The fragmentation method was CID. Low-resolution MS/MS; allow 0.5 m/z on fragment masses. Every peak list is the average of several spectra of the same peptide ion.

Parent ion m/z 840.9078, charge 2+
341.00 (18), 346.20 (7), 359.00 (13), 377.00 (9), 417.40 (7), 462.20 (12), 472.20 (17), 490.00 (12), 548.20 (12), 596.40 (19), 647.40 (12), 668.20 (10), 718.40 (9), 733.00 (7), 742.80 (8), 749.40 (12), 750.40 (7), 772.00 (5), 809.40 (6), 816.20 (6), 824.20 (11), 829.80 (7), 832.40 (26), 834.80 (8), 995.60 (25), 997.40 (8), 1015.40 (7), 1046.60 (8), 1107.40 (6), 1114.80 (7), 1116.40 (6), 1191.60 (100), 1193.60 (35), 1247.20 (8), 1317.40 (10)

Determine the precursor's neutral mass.
1679.801 Da, found by subtracting 1.00728 from the m/z and multiplying the difference by 2.

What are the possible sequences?
ESC(+57.02)LPVYNAVMAAGAK
Chance of being right: 0.99

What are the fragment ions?
ion	m/z
y4	346.20
b3-H2O	359.00
b3	377.00
y5	417.40
a4	462.20
b4-H2O	472.20
b4	490.00
y6	548.20
y12(2+)	596.40
y7	647.40
b6-H2O	668.20
y8	718.40
y14(2+)	733.00
y9	832.40
y10	995.60
b10-NH3	1116.40
y12	1191.60
b12-H2O	1317.40

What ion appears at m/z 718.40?
The ion observed at m/z 718.40 is y8. It represents the last 8 residues (AVMAAGAK), charge 1+.

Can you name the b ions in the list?
b3 and b4.